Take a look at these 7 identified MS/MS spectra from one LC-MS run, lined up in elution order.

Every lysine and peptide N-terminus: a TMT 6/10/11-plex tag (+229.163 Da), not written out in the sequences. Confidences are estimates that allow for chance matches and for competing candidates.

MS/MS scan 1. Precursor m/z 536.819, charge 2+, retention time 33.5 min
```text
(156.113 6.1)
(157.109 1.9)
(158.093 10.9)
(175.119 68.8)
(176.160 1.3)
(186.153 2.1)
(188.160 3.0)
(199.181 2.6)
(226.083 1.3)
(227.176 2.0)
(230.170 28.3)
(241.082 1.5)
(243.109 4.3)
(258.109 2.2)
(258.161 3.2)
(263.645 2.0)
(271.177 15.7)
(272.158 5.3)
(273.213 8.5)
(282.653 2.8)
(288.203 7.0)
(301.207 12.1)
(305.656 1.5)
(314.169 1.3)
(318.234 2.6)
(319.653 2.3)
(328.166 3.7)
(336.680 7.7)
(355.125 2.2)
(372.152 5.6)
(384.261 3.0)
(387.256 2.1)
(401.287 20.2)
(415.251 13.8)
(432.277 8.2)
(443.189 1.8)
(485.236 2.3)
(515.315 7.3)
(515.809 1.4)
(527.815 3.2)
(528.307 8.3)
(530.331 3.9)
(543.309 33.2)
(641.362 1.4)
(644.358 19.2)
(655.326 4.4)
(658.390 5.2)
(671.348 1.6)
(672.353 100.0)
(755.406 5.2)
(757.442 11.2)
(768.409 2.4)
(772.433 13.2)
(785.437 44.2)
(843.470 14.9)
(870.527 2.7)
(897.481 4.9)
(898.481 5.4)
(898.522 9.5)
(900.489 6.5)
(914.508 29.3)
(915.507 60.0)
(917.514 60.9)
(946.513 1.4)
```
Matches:
* ANQEILR: 0.95
Mods: only the fixed ones | Calculated monoisotopic mass: 1071.6239 Da | Backbone bonds with an ion: 6 of 6 | Source protein: COP9 signalosome complex subunit 6 (CSN6, Q9VCY3) | Measured neutral mass: 1071.623 Da
Ion assignments:
```text
(156.113 6.1) [?]
(157.109 1.9) [y1-H2O]
(158.093 10.9) [y1-NH3]
(175.119 68.8) [y1]
(176.160 1.3) [?]
(186.153 2.1) [?]
(188.160 3.0) [?]
(199.181 2.6) [int IL-CO]
(226.083 1.3) [?]
(227.176 2.0) [int IL]
(230.170 28.3) [tag ion]
(241.082 1.5) [?]
(243.109 4.3) [int NQ]
(258.109 2.2) [int QE]
(258.161 3.2) [?]
(263.645 2.0) [?]
(271.177 15.7) [y2-NH3]
(272.158 5.3) [?]
(273.213 8.5) [a1]
(282.653 2.8) [?]
(288.203 7.0) [y2]
(301.207 12.1) [b1]
(305.656 1.5) [?]
(314.169 1.3) [?]
(318.234 2.6) [?]
(319.653 2.3) [?]
(328.166 3.7) [?]
(336.680 7.7) [?]
(355.125 2.2) [?]
(372.152 5.6) [int NQE]
(384.261 3.0) [y3-NH3]
(387.256 2.1) [a2]
(401.287 20.2) [y3]
(415.251 13.8) [b2]
(432.277 8.2) [?]
(443.189 1.8) [?]
(485.236 2.3) [int NQEI]
(515.315 7.3) [a3]
(515.809 1.4) [?]
(527.815 3.2) [precursor-H2O++]
(528.307 8.3) [precursor-NH3++]
(530.331 3.9) [y4]
(543.309 33.2) [b3]
(641.362 1.4) [y5-NH3]
(644.358 19.2) [a4]
(655.326 4.4) [b4-NH3]
(658.390 5.2) [y5]
(671.348 1.6) [?]
(672.353 100.0) [b4]
(755.406 5.2) [y6-NH3]
(757.442 11.2) [a5]
(768.409 2.4) [b5-NH3]
(772.433 13.2) [y6]
(785.437 44.2) [b5]
(843.470 14.9) [?]
(870.527 2.7) [a6]
(897.481 4.9) [?]
(898.481 5.4) [?]
(898.522 9.5) [b6]
(900.489 6.5) [?]
(914.508 29.3) [?]
(915.507 60.0) [?]
(917.514 60.9) [?]
(946.513 1.4) [?]
```

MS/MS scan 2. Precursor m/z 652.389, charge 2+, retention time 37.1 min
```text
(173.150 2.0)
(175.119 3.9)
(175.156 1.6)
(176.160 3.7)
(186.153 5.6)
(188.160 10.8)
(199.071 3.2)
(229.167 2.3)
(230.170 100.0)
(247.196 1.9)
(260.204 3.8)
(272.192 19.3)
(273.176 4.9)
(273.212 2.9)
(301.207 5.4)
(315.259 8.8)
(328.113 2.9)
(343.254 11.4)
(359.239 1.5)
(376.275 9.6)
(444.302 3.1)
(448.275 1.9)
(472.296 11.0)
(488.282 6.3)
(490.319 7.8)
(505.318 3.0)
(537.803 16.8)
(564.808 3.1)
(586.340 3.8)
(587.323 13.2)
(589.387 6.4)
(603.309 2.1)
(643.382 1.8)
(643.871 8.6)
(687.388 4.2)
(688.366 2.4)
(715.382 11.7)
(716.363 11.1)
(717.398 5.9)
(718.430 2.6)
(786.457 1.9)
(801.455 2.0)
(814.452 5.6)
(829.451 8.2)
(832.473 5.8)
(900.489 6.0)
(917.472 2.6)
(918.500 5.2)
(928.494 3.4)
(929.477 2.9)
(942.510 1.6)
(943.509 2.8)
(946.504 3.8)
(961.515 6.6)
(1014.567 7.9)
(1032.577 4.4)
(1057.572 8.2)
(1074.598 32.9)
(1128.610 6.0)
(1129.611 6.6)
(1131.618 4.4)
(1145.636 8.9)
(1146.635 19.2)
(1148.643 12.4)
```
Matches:
* LENEVNK: 0.90
Mods: only the fixed ones | Calculated monoisotopic mass: 1302.7549 Da | Backbone bonds with an ion: 6 of 6 | Source protein: Enhancer of mRNA-decapping protein 4 homolog (Ge-1, Q9VKK1) | Measured neutral mass: 1302.763 Da
Ion assignments:
```text
(173.150 2.0) [?]
(175.119 3.9) [?]
(175.156 1.6) [?]
(176.160 3.7) [?]
(186.153 5.6) [?]
(188.160 10.8) [?]
(199.071 3.2) [?]
(229.167 2.3) [?]
(230.170 100.0) [tag ion]
(247.196 1.9) [?]
(260.204 3.8) [?]
(272.192 19.3) [?]
(273.176 4.9) [?]
(273.212 2.9) [?]
(301.207 5.4) [?]
(315.259 8.8) [a1]
(328.113 2.9) [?]
(343.254 11.4) [b1]
(359.239 1.5) [?]
(376.275 9.6) [y1]
(444.302 3.1) [a2]
(448.275 1.9) [?]
(472.296 11.0) [b2]
(488.282 6.3) [?]
(490.319 7.8) [y2]
(505.318 3.0) [?]
(537.803 16.8) [?]
(564.808 3.1) [?]
(586.340 3.8) [b3]
(587.323 13.2) [?]
(589.387 6.4) [y3]
(603.309 2.1) [?]
(643.382 1.8) [precursor-H2O++]
(643.871 8.6) [precursor-NH3++]
(687.388 4.2) [a4]
(688.366 2.4) [?]
(715.382 11.7) [b4]
(716.363 11.1) [?]
(717.398 5.9) [?]
(718.430 2.6) [y4]
(786.457 1.9) [a5]
(801.455 2.0) [?]
(814.452 5.6) [b5]
(829.451 8.2) [?]
(832.473 5.8) [y5]
(900.489 6.0) [?]
(917.472 2.6) [?]
(918.500 5.2) [?]
(928.494 3.4) [b6]
(929.477 2.9) [?]
(942.510 1.6) [?]
(943.509 2.8) [y6-H2O]
(946.504 3.8) [?]
(961.515 6.6) [y6]
(1014.567 7.9) [?]
(1032.577 4.4) [?]
(1057.572 8.2) [?]
(1074.598 32.9) [?]
(1128.610 6.0) [?]
(1129.611 6.6) [?]
(1131.618 4.4) [?]
(1145.636 8.9) [?]
(1146.635 19.2) [?]
(1148.643 12.4) [?]
```

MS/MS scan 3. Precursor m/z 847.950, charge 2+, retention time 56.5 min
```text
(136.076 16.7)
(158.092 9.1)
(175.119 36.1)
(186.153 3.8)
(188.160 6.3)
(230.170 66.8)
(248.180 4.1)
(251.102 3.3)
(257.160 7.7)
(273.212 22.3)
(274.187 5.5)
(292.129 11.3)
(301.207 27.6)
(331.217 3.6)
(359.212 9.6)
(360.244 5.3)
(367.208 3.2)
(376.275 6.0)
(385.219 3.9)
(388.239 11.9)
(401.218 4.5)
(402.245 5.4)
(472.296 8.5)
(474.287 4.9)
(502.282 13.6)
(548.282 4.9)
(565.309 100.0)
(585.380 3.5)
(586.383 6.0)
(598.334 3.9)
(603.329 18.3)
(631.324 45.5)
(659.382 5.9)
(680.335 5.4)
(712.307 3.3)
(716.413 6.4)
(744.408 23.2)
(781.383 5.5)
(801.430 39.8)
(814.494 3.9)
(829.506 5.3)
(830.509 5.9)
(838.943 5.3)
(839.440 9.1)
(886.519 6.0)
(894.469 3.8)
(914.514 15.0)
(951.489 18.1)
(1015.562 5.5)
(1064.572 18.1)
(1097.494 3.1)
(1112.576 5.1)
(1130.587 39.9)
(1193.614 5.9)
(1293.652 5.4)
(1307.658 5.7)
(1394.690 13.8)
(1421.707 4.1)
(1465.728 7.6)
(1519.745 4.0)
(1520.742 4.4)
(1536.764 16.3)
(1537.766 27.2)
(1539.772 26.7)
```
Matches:
* ASNELGLTDYQVR: 0.99
Mods: only the fixed ones | Calculated monoisotopic mass: 1693.8838 Da | Backbone bonds with an ion: 12 of 12 | Source protein: Fasciclin-3 (Fas3, P15278) | Measured neutral mass: 1693.885 Da
Ion assignments:
```text
(136.076 16.7) [immonium Y]
(158.092 9.1) [y1-NH3]
(175.119 36.1) [y1]
(186.153 3.8) [?]
(188.160 6.3) [?]
(230.170 66.8) [tag ion]
(248.180 4.1) [?]
(251.102 3.3) [?]
(257.160 7.7) [y2-NH3]
(273.212 22.3) [a1]
(274.187 5.5) [y2]
(292.129 11.3) [int YQ]
(301.207 27.6) [b1]
(331.217 3.6) [?]
(359.212 9.6) [?]
(360.244 5.3) [a2]
(367.208 3.2) [?]
(376.275 6.0) [?]
(385.219 3.9) [y3-NH3]
(388.239 11.9) [b2]
(401.218 4.5) [?]
(402.245 5.4) [y3]
(472.296 8.5) [?]
(474.287 4.9) [a3]
(502.282 13.6) [b3]
(548.282 4.9) [y4-NH3]
(565.309 100.0) [y4]
(585.380 3.5) [?]
(586.383 6.0) [?]
(598.334 3.9) [?]
(603.329 18.3) [a4]
(631.324 45.5) [b4]
(659.382 5.9) [?]
(680.335 5.4) [y5]
(712.307 3.3) [?]
(716.413 6.4) [a5]
(744.408 23.2) [b5]
(781.383 5.5) [y6]
(801.430 39.8) [b6]
(814.494 3.9) [?]
(829.506 5.3) [?]
(830.509 5.9) [?]
(838.943 5.3) [precursor-H2O++]
(839.440 9.1) [precursor-NH3++]
(886.519 6.0) [a7]
(894.469 3.8) [y7]
(914.514 15.0) [b7]
(951.489 18.1) [y8]
(1015.562 5.5) [b8]
(1064.572 18.1) [y9]
(1097.494 3.1) [?]
(1112.576 5.1) [b9-H2O]
(1130.587 39.9) [b9]
(1193.614 5.9) [y10]
(1293.652 5.4) [b10]
(1307.658 5.7) [y11]
(1394.690 13.8) [y12]
(1421.707 4.1) [b11]
(1465.728 7.6) [?]
(1519.745 4.0) [?]
(1520.742 4.4) [?]
(1536.764 16.3) [?]
(1537.766 27.2) [?]
(1539.772 26.7) [?]
```

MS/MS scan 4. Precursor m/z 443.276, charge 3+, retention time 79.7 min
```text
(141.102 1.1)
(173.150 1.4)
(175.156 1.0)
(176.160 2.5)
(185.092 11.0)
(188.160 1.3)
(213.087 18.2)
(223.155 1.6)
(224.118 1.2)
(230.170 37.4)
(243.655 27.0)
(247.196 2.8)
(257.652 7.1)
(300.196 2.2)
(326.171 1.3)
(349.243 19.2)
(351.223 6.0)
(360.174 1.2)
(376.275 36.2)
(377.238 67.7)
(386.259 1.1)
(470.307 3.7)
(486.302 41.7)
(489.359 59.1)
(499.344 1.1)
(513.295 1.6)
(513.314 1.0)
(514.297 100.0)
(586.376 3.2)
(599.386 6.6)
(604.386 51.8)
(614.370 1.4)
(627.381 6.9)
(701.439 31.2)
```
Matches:
* FHIPDLK: 0.99
Mods: only the fixed ones | Calculated monoisotopic mass: 1326.8066 Da | Backbone bonds with an ion: 6 of 6 | Source protein: V-type proton ATPase subunit C (Vha44, Q9V7N5) | Measured neutral mass: 1326.806 Da
Ion assignments:
```text
(141.102 1.1) [?]
(173.150 1.4) [?]
(175.156 1.0) [?]
(176.160 2.5) [?]
(185.092 11.0) [int PD-CO]
(188.160 1.3) [?]
(213.087 18.2) [int PD]
(223.155 1.6) [?]
(224.118 1.2) [?]
(230.170 37.4) [tag ion]
(243.655 27.0) [?]
(247.196 2.8) [?]
(257.652 7.1) [b2++]
(300.196 2.2) [?]
(326.171 1.3) [int IPD]
(349.243 19.2) [a1]
(351.223 6.0) [y4++]
(360.174 1.2) [?]
(376.275 36.2) [y1]
(377.238 67.7) [b1]
(386.259 1.1) [?]
(470.307 3.7) [?]
(486.302 41.7) [a2]
(489.359 59.1) [y2]
(499.344 1.1) [?]
(513.295 1.6) [?]
(513.314 1.0) [?]
(514.297 100.0) [b2]
(586.376 3.2) [y3-H2O]
(599.386 6.6) [a3]
(604.386 51.8) [y3]
(614.370 1.4) [?]
(627.381 6.9) [b3]
(701.439 31.2) [y4]
```

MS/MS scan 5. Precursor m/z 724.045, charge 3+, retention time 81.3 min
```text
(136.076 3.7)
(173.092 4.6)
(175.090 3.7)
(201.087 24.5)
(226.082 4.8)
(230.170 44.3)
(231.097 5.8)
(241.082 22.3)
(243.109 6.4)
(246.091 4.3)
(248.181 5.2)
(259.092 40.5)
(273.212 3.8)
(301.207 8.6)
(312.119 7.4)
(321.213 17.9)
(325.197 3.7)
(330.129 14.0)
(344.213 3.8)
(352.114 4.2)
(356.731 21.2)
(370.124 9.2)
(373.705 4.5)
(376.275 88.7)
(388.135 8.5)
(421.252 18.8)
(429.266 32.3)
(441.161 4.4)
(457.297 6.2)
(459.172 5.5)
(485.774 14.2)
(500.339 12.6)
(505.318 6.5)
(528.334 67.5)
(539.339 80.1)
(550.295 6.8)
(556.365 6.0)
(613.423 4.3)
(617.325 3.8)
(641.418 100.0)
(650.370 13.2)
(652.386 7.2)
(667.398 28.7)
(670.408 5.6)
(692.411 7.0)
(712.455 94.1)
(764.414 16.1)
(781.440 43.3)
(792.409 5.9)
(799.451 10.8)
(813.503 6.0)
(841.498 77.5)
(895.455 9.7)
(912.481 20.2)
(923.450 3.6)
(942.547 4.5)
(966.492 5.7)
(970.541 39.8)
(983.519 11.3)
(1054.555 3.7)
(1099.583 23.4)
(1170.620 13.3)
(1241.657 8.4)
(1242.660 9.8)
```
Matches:
* AQVLAEEEAAM(ox)NQYK at M+1: 0.90
Mods: oxidation on M11 | Calculated monoisotopic mass: 2168.1189 Da | Backbone bonds with an ion: 14 of 14 | Measured neutral mass: 2169.113 Da (M+1 peak)
Ion assignments:
```text
(136.076 3.7) [immonium Y]
(173.092 4.6) [int AE-CO]
(175.090 3.7) [?]
(201.087 24.5) [int AE]
(226.082 4.8) [?]
(230.170 44.3) [tag ion]
(231.097 5.8) [int EE-CO]
(241.082 22.3) [int EE-H2O]
(243.109 6.4) [int NQ]
(246.091 4.3) [?]
(248.181 5.2) [?]
(259.092 40.5) [int EE]
(273.212 3.8) [a1]
(301.207 8.6) [b1]
(312.119 7.4) [int AEE-H2O]
(321.213 17.9) [?]
(325.197 3.7) [?]
(330.129 14.0) [int AEE]
(344.213 3.8) [?]
(352.114 4.2) [?]
(356.731 21.2) [?]
(370.124 9.2) [int EEE-H2O]
(373.705 4.5) [?]
(376.275 88.7) [y1]
(388.135 8.5) [int EEE]
(421.252 18.8) [?]
(429.266 32.3) [b2]
(441.161 4.4) [?]
(457.297 6.2) [?]
(459.172 5.5) [int AEEE]
(485.774 14.2) [?]
(500.339 12.6) [a3]
(505.318 6.5) [?]
(528.334 67.5) [b3]
(539.339 80.1) [y2]
(550.295 6.8) [?]
(556.365 6.0) [?]
(613.423 4.3) [a4]
(617.325 3.8) [?]
(641.418 100.0) [b4]
(650.370 13.2) [y3-NH3]
(652.386 7.2) [?]
(667.398 28.7) [y3]
(670.408 5.6) [?]
(692.411 7.0) [?]
(712.455 94.1) [b5]
(764.414 16.1) [y4-NH3]
(781.440 43.3) [y4]
(792.409 5.9) [?]
(799.451 10.8) [?]
(813.503 6.0) [a6]
(841.498 77.5) [b6]
(895.455 9.7) [?]
(912.481 20.2) [?]
(923.450 3.6) [?]
(942.547 4.5) [a7]
(966.492 5.7) [?]
(970.541 39.8) [b7]
(983.519 11.3) [?]
(1054.555 3.7) [?]
(1099.583 23.4) [b8]
(1170.620 13.3) [b9]
(1241.657 8.4) [b10]
(1242.660 9.8) [b10 iso1]
```
Probably mixed in: NIVNEVNTM(ox)EEFEK, 3+, precursor 724.04. Ions: 457.297 is b2, 505.318 is y2, 556.365 is b3, 652.386 is y3, 670.408 is b4, 799.451 is b5

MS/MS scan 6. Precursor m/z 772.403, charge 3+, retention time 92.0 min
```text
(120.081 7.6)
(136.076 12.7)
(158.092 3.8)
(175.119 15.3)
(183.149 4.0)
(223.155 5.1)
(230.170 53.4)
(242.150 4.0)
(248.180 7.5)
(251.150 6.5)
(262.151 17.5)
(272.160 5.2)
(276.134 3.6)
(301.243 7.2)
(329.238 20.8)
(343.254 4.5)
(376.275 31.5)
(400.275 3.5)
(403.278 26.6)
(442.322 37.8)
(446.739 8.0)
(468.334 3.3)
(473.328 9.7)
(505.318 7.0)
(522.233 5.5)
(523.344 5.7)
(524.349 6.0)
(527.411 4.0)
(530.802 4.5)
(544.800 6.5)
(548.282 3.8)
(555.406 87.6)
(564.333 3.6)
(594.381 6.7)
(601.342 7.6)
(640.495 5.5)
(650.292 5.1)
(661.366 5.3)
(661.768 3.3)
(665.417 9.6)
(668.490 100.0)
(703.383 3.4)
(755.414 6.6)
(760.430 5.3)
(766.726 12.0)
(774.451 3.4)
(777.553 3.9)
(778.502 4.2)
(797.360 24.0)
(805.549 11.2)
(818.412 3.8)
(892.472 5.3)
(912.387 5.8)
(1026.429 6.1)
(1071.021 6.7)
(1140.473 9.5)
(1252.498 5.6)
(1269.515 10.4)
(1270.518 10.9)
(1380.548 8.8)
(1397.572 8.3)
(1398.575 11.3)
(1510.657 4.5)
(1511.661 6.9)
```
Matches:
* VLLIHLQENNDFQMESR: 0.99
Mods: only the fixed ones | Calculated monoisotopic mass: 2314.1943 Da | Backbone bonds with an ion: 15 of 16 | Source protein: Phosphotransferase (Hex-A, Q9W330) | Measured neutral mass: 2314.187 Da
Ion assignments:
```text
(120.081 7.6) [immonium F]
(136.076 12.7) [?]
(158.092 3.8) [y1-NH3]
(175.119 15.3) [y1]
(183.149 4.0) [?]
(223.155 5.1) [int IH-CO]
(230.170 53.4) [tag ion]
(242.150 4.0) [int LQ]
(248.180 7.5) [?]
(251.150 6.5) [int IH]
(262.151 17.5) [y2]
(272.160 5.2) [?]
(276.134 3.6) [int FQ]
(301.243 7.2) [a1]
(329.238 20.8) [b1]
(343.254 4.5) [?]
(376.275 31.5) [?]
(400.275 3.5) [?]
(403.278 26.6) [b5++]
(442.322 37.8) [b2]
(446.739 8.0) [?]
(468.334 3.3) [?]
(473.328 9.7) [?]
(505.318 7.0) [?]
(522.233 5.5) [y4]
(523.344 5.7) [?]
(524.349 6.0) [?]
(527.411 4.0) [a3]
(530.802 4.5) [?]
(544.800 6.5) [?]
(548.282 3.8) [?]
(555.406 87.6) [b3]
(564.333 3.6) [?]
(594.381 6.7) [?]
(601.342 7.6) [?]
(640.495 5.5) [a4]
(650.292 5.1) [y5]
(661.366 5.3) [?]
(661.768 3.3) [?]
(665.417 9.6) [?]
(668.490 100.0) [b4]
(703.383 3.4) [?]
(755.414 6.6) [?]
(760.430 5.3) [?]
(766.726 12.0) [precursor-NH3+++]
(774.451 3.4) [?]
(777.553 3.9) [a5]
(778.502 4.2) [?]
(797.360 24.0) [y6]
(805.549 11.2) [b5]
(818.412 3.8) [?]
(892.472 5.3) [?]
(912.387 5.8) [y7]
(1026.429 6.1) [y8]
(1071.021 6.7) [?]
(1140.473 9.5) [y9]
(1252.498 5.6) [y10-NH3]
(1269.515 10.4) [y10]
(1270.518 10.9) [y10 iso1]
(1380.548 8.8) [y11-NH3]
(1397.572 8.3) [y11]
(1398.575 11.3) [y11 iso1]
(1510.657 4.5) [y12]
(1511.661 6.9) [y12 iso1]
```

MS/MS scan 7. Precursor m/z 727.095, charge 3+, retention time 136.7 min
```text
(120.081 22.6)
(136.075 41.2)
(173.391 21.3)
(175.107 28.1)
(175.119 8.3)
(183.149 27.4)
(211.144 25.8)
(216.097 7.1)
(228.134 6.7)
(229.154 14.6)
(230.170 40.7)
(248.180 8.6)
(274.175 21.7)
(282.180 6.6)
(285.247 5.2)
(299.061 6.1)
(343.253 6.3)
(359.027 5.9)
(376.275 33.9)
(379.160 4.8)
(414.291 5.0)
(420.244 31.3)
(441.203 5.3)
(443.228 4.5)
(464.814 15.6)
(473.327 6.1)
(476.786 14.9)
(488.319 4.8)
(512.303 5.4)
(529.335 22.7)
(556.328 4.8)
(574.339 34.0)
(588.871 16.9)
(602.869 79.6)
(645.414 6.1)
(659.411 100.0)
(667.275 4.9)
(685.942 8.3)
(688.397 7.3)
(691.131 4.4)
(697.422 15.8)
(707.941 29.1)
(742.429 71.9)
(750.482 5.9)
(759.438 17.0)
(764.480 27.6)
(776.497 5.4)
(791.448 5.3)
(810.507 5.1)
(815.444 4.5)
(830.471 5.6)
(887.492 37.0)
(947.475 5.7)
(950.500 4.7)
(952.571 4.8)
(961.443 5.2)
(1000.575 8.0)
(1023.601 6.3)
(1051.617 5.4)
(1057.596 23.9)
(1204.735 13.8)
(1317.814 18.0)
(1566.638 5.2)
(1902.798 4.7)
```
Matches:
* SGTVPAPLAVGLGAAAELSLR: 0.99
Mods: only the fixed ones | Calculated monoisotopic mass: 2178.2575 Da | Backbone bonds with an ion: 12 of 20 | Source protein: Cysteine desulfurase, mitochondrial (Nfs1, Q9VKD3) | Measured neutral mass: 2178.263 Da
Ion assignments:
```text
(120.081 22.6) [?]
(136.075 41.2) [?]
(173.391 21.3) [?]
(175.107 28.1) [?]
(175.119 8.3) [y1]
(183.149 27.4) [?]
(211.144 25.8) [?]
(216.097 7.1) [?]
(228.134 6.7) [int AVG]
(229.154 14.6) [?]
(230.170 40.7) [tag ion]
(248.180 8.6) [?]
(274.175 21.7) [?]
(282.180 6.6) [int APL]
(285.247 5.2) [?]
(299.061 6.1) [?]
(343.253 6.3) [?]
(359.027 5.9) [?]
(376.275 33.9) [?]
(379.160 4.8) [?]
(414.291 5.0) [?]
(420.244 31.3) [?]
(441.203 5.3) [?]
(443.228 4.5) [?]
(464.814 15.6) [?]
(473.327 6.1) [?]
(476.786 14.9) [?]
(488.319 4.8) [y4]
(512.303 5.4) [?]
(529.335 22.7) [?]
(556.328 4.8) [b4-H2O]
(574.339 34.0) [b4]
(588.871 16.9) [?]
(602.869 79.6) [?]
(645.414 6.1) [?]
(659.411 100.0) [?]
(667.275 4.9) [?]
(685.942 8.3) [?]
(688.397 7.3) [y6]
(691.131 4.4) [?]
(697.422 15.8) [?]
(707.941 29.1) [?]
(742.429 71.9) [b6]
(750.482 5.9) [?]
(759.438 17.0) [y7]
(764.480 27.6) [?]
(776.497 5.4) [?]
(791.448 5.3) [?]
(810.507 5.1) [?]
(815.444 4.5) [?]
(830.471 5.6) [y8]
(887.492 37.0) [y9]
(947.475 5.7) [?]
(950.500 4.7) [?]
(952.571 4.8) [b8]
(961.443 5.2) [?]
(1000.575 8.0) [y10]
(1023.601 6.3) [b9]
(1051.617 5.4) [?]
(1057.596 23.9) [y11]
(1204.735 13.8) [?]
(1317.814 18.0) [?]
(1566.638 5.2) [?]
(1902.798 4.7) [?]
```

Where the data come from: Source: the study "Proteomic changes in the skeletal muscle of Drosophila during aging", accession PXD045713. Biological source: Drosophila melanogaster. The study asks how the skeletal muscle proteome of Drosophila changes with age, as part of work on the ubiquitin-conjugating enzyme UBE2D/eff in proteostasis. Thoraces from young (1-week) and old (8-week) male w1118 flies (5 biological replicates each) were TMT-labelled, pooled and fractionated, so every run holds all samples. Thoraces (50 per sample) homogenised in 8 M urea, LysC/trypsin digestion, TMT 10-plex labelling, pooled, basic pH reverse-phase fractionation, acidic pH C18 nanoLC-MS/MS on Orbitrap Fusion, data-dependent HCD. Sample details: run type: fraction series; strain: w1118; material: thorax (skeletal muscle), male; mixed conditions: age 1 week and 8 weeks; fraction: 9. Digested with trypsin. Spectra were recorded on Orbitrap Fusion using HCD fragmentation.